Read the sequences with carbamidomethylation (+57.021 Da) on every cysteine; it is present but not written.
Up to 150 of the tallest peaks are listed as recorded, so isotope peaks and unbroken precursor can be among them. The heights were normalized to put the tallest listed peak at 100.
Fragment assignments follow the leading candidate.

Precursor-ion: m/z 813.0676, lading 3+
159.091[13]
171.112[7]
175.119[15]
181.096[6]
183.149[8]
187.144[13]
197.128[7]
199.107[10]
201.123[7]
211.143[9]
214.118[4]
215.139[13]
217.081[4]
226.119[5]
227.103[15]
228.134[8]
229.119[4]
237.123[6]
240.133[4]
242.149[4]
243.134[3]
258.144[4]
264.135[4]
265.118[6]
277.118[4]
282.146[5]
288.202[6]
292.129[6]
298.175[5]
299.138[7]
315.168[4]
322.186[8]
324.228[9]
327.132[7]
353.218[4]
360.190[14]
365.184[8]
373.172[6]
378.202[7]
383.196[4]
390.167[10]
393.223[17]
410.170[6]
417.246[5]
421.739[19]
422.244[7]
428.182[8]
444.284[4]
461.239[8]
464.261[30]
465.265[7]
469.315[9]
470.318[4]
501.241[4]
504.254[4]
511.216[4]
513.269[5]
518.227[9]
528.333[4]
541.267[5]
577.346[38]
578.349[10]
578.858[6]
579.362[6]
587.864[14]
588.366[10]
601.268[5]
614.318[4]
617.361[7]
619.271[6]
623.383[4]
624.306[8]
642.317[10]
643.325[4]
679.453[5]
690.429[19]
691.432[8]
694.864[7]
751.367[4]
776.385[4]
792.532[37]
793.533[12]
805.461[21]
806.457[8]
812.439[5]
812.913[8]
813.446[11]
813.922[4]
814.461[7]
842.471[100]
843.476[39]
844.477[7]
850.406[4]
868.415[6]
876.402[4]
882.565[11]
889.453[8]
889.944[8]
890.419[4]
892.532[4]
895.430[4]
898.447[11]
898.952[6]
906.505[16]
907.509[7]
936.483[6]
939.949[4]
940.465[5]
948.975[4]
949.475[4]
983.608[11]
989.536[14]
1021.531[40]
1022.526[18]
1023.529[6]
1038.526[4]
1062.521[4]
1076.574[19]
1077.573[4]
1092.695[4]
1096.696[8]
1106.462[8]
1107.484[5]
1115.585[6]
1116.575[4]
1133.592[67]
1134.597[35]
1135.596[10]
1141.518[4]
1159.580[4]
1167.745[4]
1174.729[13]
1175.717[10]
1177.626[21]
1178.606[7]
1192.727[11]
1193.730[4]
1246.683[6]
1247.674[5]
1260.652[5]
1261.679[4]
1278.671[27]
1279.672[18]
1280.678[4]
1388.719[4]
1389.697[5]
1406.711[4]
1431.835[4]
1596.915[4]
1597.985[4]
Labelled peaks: y_1 +R at 175.119, y_2 +F at 322.186, y_3 +A at 393.223, y_4 +A at 464.261, y_5 +L at 577.346, y_6 +I at 690.429, y_7 +D at 805.461, y_8 +T at 906.505, y_9 +D at 1021.531, y_10 +K[Formyl] at 1177.626, y_11 +T at 1278.671, y_12 +Q at 1406.711, y_15++ +PEY at 898.447, y_16++ +T at 948.975, b_2 +LT at 215.139, b_3 +Y at 378.202, b_4 +Y at 541.267, b_5 +T at 642.317, b_7 +PE at 868.415, y_11-H2O at 1260.652, y_12-H2O at 1388.719, y_12-NH3 at 1389.697, y_12-H2O++ at 694.864, y_13-H2O++ at 776.385, y_15-H2O++ at 889.453, y_15-NH3++ at 889.944, y_16-NH3++ at 940.465, b_2-H2O at 197.128, b_3-H2O at 360.190, b_5-H2O at 624.306, b_7-H2O at 850.406, b_9-H2O at 1141.518, a_2 at 187.144, a_4 at 513.269, a_5 at 614.318, int(TK[Formyl]D) at 373.172, int(PEY) at 390.167, int(TYY-H2O) at 410.170, int(TYY) at 428.182, int(PEYQ) at 518.227, int(PEYQT) at 619.271, y_4 isotope at 465.265, y_5 isotope at 578.349, b_5 isotope at 643.325, y_6 isotope at 691.432, y_7 isotope at 806.457, y_15++ isotope at 898.952, y_8 isotope at 907.509, y_16++ isotope at 949.475, y_9 isotope at 1022.526, y_9 2nd isotope at 1023.529, y_11 isotope at 1279.672, y_11 2nd isotope at 1280.678
Assignment: LTYYTPEYQTK[Formyl]DTDILAAFR (very likely)
Modifications: formylation on K11
Chemical formula: C112H165N25O36
Calculated mass: 2436.1849 Da
Explained intensity: 39%

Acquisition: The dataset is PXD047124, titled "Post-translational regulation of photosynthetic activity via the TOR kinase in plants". The sample originates from Nicotiana benthamiana. Conditions of this sample: material: leaf; treatment: biotin labelling; time: 30 min; extract: streptavidin enrichment of biotinylated proteins. Proteolysis: trypsin. These are HCD spectra acquired on Q Exactive.